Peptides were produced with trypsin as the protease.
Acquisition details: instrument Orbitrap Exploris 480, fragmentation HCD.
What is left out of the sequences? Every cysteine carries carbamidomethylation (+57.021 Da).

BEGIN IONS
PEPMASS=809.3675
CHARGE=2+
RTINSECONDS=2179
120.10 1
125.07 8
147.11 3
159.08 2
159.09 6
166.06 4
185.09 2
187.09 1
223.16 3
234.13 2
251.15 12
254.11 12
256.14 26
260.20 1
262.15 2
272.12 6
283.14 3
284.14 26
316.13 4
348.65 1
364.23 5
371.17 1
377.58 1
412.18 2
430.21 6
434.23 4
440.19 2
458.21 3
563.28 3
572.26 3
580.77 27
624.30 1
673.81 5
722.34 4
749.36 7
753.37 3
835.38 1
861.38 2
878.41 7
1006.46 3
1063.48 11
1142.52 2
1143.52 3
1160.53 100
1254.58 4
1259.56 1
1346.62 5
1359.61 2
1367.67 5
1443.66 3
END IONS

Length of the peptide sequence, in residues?
14 amino acid residues.

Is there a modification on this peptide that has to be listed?
The answer is no.

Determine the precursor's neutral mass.
The value is 1616.720 Da, the product of (m/z − 1.00728) and 2.

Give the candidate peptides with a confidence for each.
SSPWPGQEWETASR [very strong]

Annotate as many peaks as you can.
int AS: 159.08
W immonium: 159.09
int SP: 185.09
b3-18: 254.11
int PW-28: 256.14
y2: 262.15
b3: 272.12
int PGQ: 283.14
int PW: 284.14
int EW: 316.13
int SPW: 371.17
int PGQE: 412.18
a4: 430.21
y4: 434.23
b4-18: 440.19
b4: 458.21
y5: 563.28
y10-17^2+: 572.26
y10^2+: 580.77
y11^2+: 673.81
y12^2+: 722.34
y6: 749.36
y7-17: 861.38
y7: 878.41
y8: 1006.46
y9: 1063.48
y10-18: 1142.52
y10-17: 1143.52
y10: 1160.53
y11: 1346.62
y12: 1443.66

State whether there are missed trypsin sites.
Zero missed sites.